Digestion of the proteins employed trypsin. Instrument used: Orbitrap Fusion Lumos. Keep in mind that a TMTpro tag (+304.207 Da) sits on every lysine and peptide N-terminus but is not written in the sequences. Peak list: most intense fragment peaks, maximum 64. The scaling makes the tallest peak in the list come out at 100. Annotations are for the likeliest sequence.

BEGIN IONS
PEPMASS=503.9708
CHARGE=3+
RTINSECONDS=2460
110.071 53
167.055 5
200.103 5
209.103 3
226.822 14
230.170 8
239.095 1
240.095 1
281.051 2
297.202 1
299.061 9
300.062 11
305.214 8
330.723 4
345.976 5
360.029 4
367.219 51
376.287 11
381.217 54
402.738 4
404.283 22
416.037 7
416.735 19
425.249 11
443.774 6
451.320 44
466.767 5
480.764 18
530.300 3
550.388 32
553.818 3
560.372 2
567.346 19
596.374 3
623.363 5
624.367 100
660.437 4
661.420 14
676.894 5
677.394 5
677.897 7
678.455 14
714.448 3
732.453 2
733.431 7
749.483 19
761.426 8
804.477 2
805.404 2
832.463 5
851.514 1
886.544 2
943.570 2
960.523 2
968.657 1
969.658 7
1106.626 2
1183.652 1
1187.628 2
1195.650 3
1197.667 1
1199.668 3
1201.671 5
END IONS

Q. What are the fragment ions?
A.
451.320: y1 +K
550.388: y2 +V
749.483: y4 +AQ
886.544: y5 +H
443.774: y5++
943.570: y6 +G
1106.626: y7 +Y
553.818: y7++
404.283: b1 +V
567.346: b2 +Y
624.367: b3 +G
761.426: b4 +H
381.217: b4++
832.463: b5 +A
416.735: b5++
960.523: b6 +Q
480.764: b6++
530.300: b7++ +V
660.437: y3-H2O
661.420: y3-NH3
732.453: y4-NH3
376.287: a1
596.374: a3
733.431: a4
200.103: int. AQ
209.103: int. HA
110.071: Imm-H
305.214: intact tag

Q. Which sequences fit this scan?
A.
1) VYGHAQVK	0.99

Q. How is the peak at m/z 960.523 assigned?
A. The ion b6 gives the peak at m/z 960.523; it corresponds to the first 6 residues (VYGHAQ), charge 1+.

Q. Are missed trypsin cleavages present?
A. None.

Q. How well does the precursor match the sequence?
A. Compared with the calculated m/z (503.9726), the error amounts to -3.6 ppm.

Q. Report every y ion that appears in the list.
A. y1, y2, y4, y5, y6 and y7.